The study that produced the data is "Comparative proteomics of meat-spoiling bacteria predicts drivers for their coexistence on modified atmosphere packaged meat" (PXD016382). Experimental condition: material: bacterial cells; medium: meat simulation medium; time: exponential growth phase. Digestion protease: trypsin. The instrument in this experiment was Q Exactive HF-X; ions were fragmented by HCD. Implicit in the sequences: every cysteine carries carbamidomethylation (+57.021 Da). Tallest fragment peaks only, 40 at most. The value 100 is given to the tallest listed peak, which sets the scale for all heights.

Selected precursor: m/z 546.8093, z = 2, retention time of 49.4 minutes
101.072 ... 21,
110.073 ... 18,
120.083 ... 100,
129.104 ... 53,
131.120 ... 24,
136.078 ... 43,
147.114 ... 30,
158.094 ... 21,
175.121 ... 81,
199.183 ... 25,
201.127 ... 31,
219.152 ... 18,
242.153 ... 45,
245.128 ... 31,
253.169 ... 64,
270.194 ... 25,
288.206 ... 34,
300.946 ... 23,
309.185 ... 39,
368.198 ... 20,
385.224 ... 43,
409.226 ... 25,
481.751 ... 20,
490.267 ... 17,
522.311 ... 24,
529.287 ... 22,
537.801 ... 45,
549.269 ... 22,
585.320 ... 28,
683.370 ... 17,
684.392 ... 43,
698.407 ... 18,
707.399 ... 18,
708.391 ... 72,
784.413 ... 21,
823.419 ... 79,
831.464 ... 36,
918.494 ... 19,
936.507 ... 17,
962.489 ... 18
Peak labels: 175.121 y1 | 409.226 y3 | 522.311 y4 | 708.391 y5 | 823.419 y6 | 490.267 y7(2+) | 270.194 b2 | 385.224 b3 | 684.392 b5 | 831.464 b6 | 918.494 b7 | 158.094 y1-NH3 | 245.128 y2-NH3 | 962.489 y7-NH3 | 481.751 y7-NH3(2+) | 253.169 b2-NH3 | 368.198 b3-NH3 | 537.801 p-H2O(2+) | 120.083 imm F
Possible sequences:
1) LRDWLFSR (prob. 0.70)
2) LRDWIFSR (prob. 0.30)
I/L variants: identical fragment masses.